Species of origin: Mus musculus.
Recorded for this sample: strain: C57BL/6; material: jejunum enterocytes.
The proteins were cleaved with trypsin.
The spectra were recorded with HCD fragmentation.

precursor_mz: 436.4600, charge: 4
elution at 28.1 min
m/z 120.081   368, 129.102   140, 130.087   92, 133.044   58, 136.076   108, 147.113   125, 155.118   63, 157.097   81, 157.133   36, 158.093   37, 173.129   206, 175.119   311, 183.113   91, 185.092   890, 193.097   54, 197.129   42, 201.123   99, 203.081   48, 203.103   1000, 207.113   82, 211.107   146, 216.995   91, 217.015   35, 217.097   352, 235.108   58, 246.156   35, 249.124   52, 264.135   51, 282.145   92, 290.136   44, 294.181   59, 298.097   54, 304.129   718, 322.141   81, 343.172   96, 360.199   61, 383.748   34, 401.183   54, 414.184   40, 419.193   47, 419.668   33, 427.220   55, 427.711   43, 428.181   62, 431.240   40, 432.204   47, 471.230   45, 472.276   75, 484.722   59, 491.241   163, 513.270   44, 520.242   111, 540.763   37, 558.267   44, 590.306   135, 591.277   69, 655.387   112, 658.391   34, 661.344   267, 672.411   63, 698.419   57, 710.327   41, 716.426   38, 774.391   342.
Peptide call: RADQSC[Carbamidomethyl]HLAIC[Carbamidomethyl]HFK
Confidence in the match: 99%
Modifications: carbamidomethylation on C6 and carbamidomethylation on C11; Precursor error: -1.8 ppm; Matched intensity: 18%; Cleavages seen: 11 of 13; Species: Mus musculus; Observed mass: 1741.811 Da
Peak identities:
m/z 120.081   368 Imm-F, 129.102   140 y1-H2O, 130.087   92 y1-NH3, 133.044   58 Imm-C(cam), 136.076   108 unknown, 147.113   125 y1, 155.118   63 unknown, 157.097   81 unknown, 157.133   36 unknown, 158.093   37 unknown, 173.129   206 unknown, 175.119   311 unknown, 183.113   91 unknown, 185.092   890 unknown, 193.097   54 unknown, 197.129   42 unknown, 201.123   99 unknown, 203.081   48 unknown, 203.103   1000 unknown, 207.113   82 unknown, 211.107   146 unknown, 216.995   91 unknown, 217.015   35 unknown, 217.097   352 unknown, 235.108   58 unknown, 246.156   35 unknown, 249.124   52 unknown, 264.135   51 unknown, 282.145   92 unknown, 290.136   44 unknown, 294.181   59 y2, 298.097   54 unknown, 304.129   718 unknown, 322.141   81 unknown, 343.172   96 b3, 360.199   61 unknown, 383.748   34 unknown, 401.183   54 unknown, 414.184   40 unknown, 419.193   47 unknown, 419.668   33 b7-NH3 2+, 427.220   55 unknown, 427.711   43 unknown, 428.181   62 b7 2+, 431.240   40 y3, 432.204   47 precursor-NH3 4+, 471.230   45 b4, 472.276   75 unknown, 484.722   59 b8 2+, 491.241   163 unknown, 513.270   44 y8 2+, 520.242   111 b9 2+, 540.763   37 unknown, 558.267   44 b5, 590.306   135 unknown, 591.277   69 y4, 655.387   112 unknown, 658.391   34 unknown, 661.344   267 unknown, 672.411   63 unknown, 698.419   57 unknown, 710.327   41 unknown, 716.426   38 unknown, 774.391   342 unknown.